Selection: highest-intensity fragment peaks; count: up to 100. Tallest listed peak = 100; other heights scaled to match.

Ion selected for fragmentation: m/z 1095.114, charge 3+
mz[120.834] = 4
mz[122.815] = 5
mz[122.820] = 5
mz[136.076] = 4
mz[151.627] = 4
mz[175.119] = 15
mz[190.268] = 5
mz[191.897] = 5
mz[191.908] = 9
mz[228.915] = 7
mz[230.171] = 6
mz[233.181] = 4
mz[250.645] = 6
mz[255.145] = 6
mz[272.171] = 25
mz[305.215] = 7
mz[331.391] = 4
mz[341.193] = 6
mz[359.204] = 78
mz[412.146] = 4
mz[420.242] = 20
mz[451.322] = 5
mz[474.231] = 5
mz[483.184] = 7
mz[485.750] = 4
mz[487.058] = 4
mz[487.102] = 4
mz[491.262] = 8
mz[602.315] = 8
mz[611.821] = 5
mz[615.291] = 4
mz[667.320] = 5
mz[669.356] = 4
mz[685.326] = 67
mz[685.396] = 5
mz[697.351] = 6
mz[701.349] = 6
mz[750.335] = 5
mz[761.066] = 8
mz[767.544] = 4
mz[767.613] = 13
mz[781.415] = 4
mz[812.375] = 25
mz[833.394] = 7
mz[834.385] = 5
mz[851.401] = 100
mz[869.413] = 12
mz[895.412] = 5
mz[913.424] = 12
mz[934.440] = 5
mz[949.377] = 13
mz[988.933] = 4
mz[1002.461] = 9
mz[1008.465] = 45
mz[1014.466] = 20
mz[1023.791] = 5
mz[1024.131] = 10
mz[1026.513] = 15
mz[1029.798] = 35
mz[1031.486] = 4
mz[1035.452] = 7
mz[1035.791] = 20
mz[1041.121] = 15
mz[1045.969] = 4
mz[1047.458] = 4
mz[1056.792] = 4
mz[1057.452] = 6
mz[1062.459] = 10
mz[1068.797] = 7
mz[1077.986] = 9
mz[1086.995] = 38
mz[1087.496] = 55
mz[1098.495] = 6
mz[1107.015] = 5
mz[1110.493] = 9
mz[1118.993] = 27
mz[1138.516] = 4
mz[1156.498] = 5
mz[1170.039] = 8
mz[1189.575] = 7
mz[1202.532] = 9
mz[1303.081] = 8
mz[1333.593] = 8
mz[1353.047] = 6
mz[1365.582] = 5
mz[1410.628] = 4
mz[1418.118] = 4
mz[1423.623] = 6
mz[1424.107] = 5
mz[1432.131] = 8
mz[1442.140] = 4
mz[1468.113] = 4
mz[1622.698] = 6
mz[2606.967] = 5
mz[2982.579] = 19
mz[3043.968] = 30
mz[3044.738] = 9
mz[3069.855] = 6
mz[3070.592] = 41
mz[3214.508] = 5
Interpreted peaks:
175.119,y1 +R
272.171,y2 +P
359.204,y3 +S
474.231,y4 +D
685.326,y6 +PN
949.377,y8 +PS[Phospho]
420.242,b1 +[TMTpro]-D
697.351,b3 +NY
812.375,b4 +D
913.424,b5 +T
1026.513,b6 +I
1189.575,b7 +Y
1622.698,b11
255.145,y2-NH3
341.193,y3-H2O
667.320,y6-H2O
851.401,y8-H3PO4
895.412,b5-H2O
1118.993,b16-H3PO4++
669.356,a3
1062.459,parent-H3PO4+++
136.076,immonium Y
305.215,intact tag
Interpretation: [TMTpro]-DNYDTIYTGC[Carbamidomethyl]DM[Oxidation]DRLT[Phospho]PS[Phospho]PNDSPR
Conf.: secure, 99%
Modifications: a TMTpro tag on the N-terminus, carbamidomethylation on C10, oxidation on M12, phosphorylation on T16 and phosphorylation on S18
Molecular formula: C123[13C]7H202N34[15N]2O55P2S2
Calculated monoisotopic mass: 3282.3208 Da
Share of listed intensity explained: 40%
Bond coverage: 13 of 23
Neutral mass: 3282.320 Da
Order not shown by the fragments: N2-Y3, T8-D11, M12-T16, P17-S18, P19-N20

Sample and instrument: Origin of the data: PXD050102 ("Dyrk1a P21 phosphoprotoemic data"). Sample species: Mus musculus. Sample conditions: material: whole brain; time: postnatal day 21; extract: phosphopeptide immunoaffinity enrichment. Proteins were proteolysed with trypsin. Precursors were fragmented using HCD; instrument: Orbitrap Fusion.